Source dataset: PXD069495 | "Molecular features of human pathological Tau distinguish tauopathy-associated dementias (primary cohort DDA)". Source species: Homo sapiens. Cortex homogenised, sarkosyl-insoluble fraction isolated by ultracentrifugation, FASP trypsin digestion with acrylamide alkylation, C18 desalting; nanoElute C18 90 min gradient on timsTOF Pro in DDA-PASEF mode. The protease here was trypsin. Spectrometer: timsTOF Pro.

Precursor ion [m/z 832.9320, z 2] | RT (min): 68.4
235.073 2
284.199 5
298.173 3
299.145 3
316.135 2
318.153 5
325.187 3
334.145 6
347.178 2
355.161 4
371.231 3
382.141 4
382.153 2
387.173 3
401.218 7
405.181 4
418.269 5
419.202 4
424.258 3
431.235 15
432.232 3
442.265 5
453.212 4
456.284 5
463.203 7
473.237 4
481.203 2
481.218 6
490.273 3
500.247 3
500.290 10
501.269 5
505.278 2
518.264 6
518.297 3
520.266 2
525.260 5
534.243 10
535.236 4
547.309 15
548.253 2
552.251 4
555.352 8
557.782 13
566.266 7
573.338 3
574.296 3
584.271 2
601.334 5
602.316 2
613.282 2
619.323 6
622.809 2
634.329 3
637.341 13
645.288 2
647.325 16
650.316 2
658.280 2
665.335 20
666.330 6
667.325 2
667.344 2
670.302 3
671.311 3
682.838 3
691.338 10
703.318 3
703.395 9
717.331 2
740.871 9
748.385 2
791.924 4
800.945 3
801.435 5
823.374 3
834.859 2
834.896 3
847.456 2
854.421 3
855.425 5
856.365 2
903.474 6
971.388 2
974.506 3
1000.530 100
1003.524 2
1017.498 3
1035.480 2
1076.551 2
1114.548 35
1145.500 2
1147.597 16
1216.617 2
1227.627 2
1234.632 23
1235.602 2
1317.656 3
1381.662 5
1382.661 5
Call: IAVM(ox)SFPAEGVESALK (prob. 99%)
Modified residues: oxidation on M4; Chemical formula: C74H121N17O24S; Theoretical neutral mass: 1663.8491 Da; Error: +0.2 ppm; Bonds covered: 9 of 15; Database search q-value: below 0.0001; Organism: Homo sapiens; Stretches of unproven order: I1-A2, A8-E9, G10-V11, S13-K16
Marked peaks:
* 418.269 = y4
* 547.309 = y5
* 703.395 = y7
* 903.474 = y9
* 1000.530 = y10
* 1147.597 = y11
* 574.296 = y11 2+
* 1234.632 = y12
* 1381.662 = y13
* 691.338 = y13 2+
* 740.871 = y14 2+
* 284.199 = b3
* 431.235 = b4
* 518.264 = b5
* 665.335 = b6
* 1216.617 = y12-H2O
* 500.247 = b5-H2O
* 601.334 = b6-CH4SO
* 647.325 = b6-H2O
* 637.341 = a6
* 235.073 = int M(ox)S
* 316.135 = int VM(ox)S-H2O
* 334.145 = int VM(ox)S
* 355.161 = int PAEG
* 382.141 = int M(ox)SF
* 405.181 = int AVM(ox)S
* 1382.661 = y13 13C